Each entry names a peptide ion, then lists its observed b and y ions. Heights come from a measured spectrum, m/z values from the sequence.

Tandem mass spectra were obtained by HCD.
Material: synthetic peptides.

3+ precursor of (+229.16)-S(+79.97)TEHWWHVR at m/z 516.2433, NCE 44
```text
175.119   1000 y(1)
206.127   40 y(3)++
274.187   280 y(2)
382.663   40 b(4)++
397.169   120 b(1)
411.246   630 y(3)
460.736   40 y(6)++
597.326   840 y(4)
627.259   170 b(3)
764.318   40 b(4)
783.405   350 y(5)
920.464   40 y(6)
```

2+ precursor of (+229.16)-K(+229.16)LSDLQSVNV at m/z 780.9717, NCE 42
```text
232.129   150 y(2)
508.331   425 b(5)++
572.361   1000 b(6)++
587.428   225 b(1)
615.877   350 b(7)++
700.512   75 b(2)
787.544   50 b(3)
902.571   500 b(4)
1015.655   125 b(5)
1143.714   75 b(6)
1230.746   25 b(7)
```

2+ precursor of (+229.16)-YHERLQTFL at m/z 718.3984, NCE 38
```text
132.102   93 y(1)
279.170   372 y(2)
380.218   70 y(3)
393.234   1000 b(1)
408.222   860 b(4)++
464.764   628 b(5)++
508.277   47 y(4)
522.285   70 y(8)++
528.793   721 b(6)++
530.292   698 b(2)
579.317   558 b(7)++
652.851   582 b(8)++
659.335   535 b(3)
777.462   582 y(6)
815.436   70 b(4)
906.504   326 y(7)
928.520   93 b(5)
1043.563   837 y(8)
1056.579   93 b(6)
```

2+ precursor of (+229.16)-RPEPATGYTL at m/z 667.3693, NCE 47
```text
132.102   530 y(1)
233.150   760 y(2)
386.271   1000 b(1)
390.732   420 b(5)++
441.256   420 b(6)++
469.766   710 b(7)++
483.324   100 b(2)
551.298   60 b(8)++
554.282   20 y(5)
612.367   470 b(3)
709.419   80 b(4)
722.372   30 y(7)
780.457   160 b(5)
881.504   100 b(6)
938.526   430 b(7)
1101.589   20 b(8)
```

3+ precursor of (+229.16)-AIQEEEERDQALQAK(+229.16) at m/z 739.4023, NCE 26
```text
288.189   30 y(3)++
301.207   170 b(1)
376.276   160 y(1)
414.291   180 b(2)
447.313   180 y(2)
542.350   70 b(3)
575.371   230 y(3)
579.843   260 y(8)++
607.814   100 b(8)++
644.365   1000 y(9)++
665.328   460 b(9)++
671.393   200 b(4)
688.456   150 y(4)
708.886   260 y(10)++
729.357   120 b(10)++
759.493   90 y(5)
764.876   80 b(11)++
773.407   280 y(11)++
800.435   160 b(5)
821.418   110 b(12)++
837.928   80 y(12)++
885.447   150 b(13)++
887.551   170 y(6)
901.958   210 y(13)++
929.478   440 b(6)
958.500   260 y(14)++
1002.578   50 y(7)
1058.520   120 b(7)
```

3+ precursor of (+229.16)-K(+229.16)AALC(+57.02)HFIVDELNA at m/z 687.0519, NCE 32
```text
204.098   223 y(2)
317.182   35 y(3)
365.255   24 b(3)++
421.797   35 b(4)++
501.812   247 b(5)++
570.342   1000 b(6)++
587.428   12 b(1)
643.876   706 b(7)++
700.418   424 b(8)++
749.952   141 b(9)++
807.466   318 b(10)++
842.586   12 b(4)
871.987   271 b(11)++
928.529   24 b(12)++
1002.617   35 b(5)
```

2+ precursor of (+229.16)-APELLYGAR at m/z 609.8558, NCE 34
```text
175.119   450 y(1)
246.156   20 y(2)
301.207   1000 b(1)
303.178   50 y(3)
459.756   50 y(8)++
466.241   80 y(4)
527.303   240 b(3)
579.325   60 y(5)
640.387   350 b(4)
692.409   230 y(6)
753.471   390 b(5)
821.452   30 y(7)
916.534   90 b(6)
918.504   750 y(8)
973.556   80 b(7)
1044.593   80 b(8)
```

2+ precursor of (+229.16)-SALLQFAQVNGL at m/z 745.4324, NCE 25
```text
189.123   57 y(2)
303.166   310 y(3)
388.239   46 b(2)
402.235   115 y(4)
501.323   161 b(3)
530.293   103 y(5)
601.330   57 y(6)
614.407   322 b(4)
742.466   1000 b(5)
748.399   34 y(7)
876.457   23 y(8)
889.534   483 b(6)
960.572   655 b(7)
1088.630   713 b(8)
1187.699   425 b(9)
```

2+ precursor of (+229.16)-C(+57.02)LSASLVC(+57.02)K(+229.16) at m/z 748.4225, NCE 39
```text
376.276   500 y(1)
390.201   1000 b(1)
503.285   310 b(2)
536.306   620 y(2)
590.317   390 b(3)
635.375   300 y(3)
661.354   270 b(4)
835.491   180 y(5)
861.470   260 b(6)
906.528   100 y(6)
960.539   190 b(7)
993.560   160 y(7)
1106.644   90 y(8)
1120.569   50 b(8)
```